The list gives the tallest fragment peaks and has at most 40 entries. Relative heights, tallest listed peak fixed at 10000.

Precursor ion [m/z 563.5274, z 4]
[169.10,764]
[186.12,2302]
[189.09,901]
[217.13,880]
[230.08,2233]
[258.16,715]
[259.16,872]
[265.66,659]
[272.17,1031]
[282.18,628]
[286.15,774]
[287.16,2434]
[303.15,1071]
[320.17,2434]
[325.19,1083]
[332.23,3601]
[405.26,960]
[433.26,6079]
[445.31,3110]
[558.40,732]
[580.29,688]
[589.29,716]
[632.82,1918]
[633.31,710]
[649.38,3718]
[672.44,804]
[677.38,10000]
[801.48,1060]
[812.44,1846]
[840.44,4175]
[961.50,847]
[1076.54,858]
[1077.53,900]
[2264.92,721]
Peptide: YRIPFYM(ox)STDC(cam)ENLLK(cam)K (prob. 60%); or YRIPFYM(ox)STDC(cam)ENLLKK(cam) (prob. 15%); or something unlisted (prob. 25%)
Positional isomers that this scan does not fully resolve.
Fragment ions (best match): y2 at 332.23 | y3 at 445.31 | y4 at 558.40 | y5 at 672.44 | y6 at 801.48 | y7 at 961.50 | y8 at 1076.54 | y9(2+) at 589.29 | y10(2+) at 632.82 | b2 at 320.17 | b3 at 433.26 | b3(2+) at 217.13 | b4(2+) at 265.66 | b5 at 677.38 | b6 at 840.44 | y9-H2O(2+) at 580.29 | b2-NH3 at 303.15 | a3 at 405.26 | a5 at 649.38 | internal ST at 189.09

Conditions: The sample originates from Homo sapiens. MARK2-KR immunoprecipitated from transfected 293A cells, SDS-PAGE, band excised, reduced, alkylated, in-gel trypsin digested, C18 desalted; Easy nLC 1200, PepMap C18 25 cm, 60 min gradient, Q Exactive HF DDA top15 HCD; Proteome Discoverer search with phospho and acetyl variable modifications. Experimental condition: strain: 293A; material: immunopurified MARK2 gel band from transfected cells; genotype: MARK2-K82R (kinase inactive) overexpression. Protease: trypsin. For these measurements the instrument was Q Exactive HF and fragmentation was done by HCD.